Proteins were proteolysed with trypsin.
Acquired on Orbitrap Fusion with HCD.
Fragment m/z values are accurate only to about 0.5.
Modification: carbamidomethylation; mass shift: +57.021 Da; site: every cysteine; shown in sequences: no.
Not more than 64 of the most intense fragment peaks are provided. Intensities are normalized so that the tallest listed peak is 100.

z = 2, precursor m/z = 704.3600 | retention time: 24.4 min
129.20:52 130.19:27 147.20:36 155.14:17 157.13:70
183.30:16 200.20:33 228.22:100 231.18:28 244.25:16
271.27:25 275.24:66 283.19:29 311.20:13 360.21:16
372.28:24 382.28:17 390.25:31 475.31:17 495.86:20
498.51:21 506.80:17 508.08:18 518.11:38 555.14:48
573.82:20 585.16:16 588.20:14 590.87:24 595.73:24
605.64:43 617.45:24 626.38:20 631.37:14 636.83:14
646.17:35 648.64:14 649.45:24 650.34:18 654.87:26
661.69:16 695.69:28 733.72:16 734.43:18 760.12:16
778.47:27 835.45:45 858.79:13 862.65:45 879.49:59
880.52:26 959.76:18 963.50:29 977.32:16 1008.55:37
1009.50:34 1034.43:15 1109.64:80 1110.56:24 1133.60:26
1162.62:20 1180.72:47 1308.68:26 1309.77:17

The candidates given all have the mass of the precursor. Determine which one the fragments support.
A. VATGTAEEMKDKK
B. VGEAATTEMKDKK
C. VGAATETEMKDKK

VGAATETEMKDKK (C). Tally of matched b and y ions: 10 for A, 13 for B and 19 for C.

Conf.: secure
Peak identities: 129.20 -> a2; 147.20 -> y1; 157.13 -> b2; 200.20 -> a3; 228.22 -> b3; 271.27 -> a4; 275.24 -> y2; 372.28 -> a5 or y3-H2O; 382.28 -> b5-H2O; 390.25 -> y3; 555.14 -> y9^2+; 590.87 -> y10^2+; 626.38 -> y11^2+; 631.37 -> y5-H2O or b12^2+; 649.45 -> y5; 654.87 -> y12^2+; 695.69 -> p-H2O^2+; 778.47 -> y6; 879.49 -> y7; 880.52 -> y7 iso1; 1008.55 -> y8; 1109.64 -> y9; 1110.56 -> y9 iso1; 1133.60 -> b11; 1162.62 -> y10-H2O; 1180.72 -> y10; 1308.68 -> y12; 1309.77 -> y12 iso1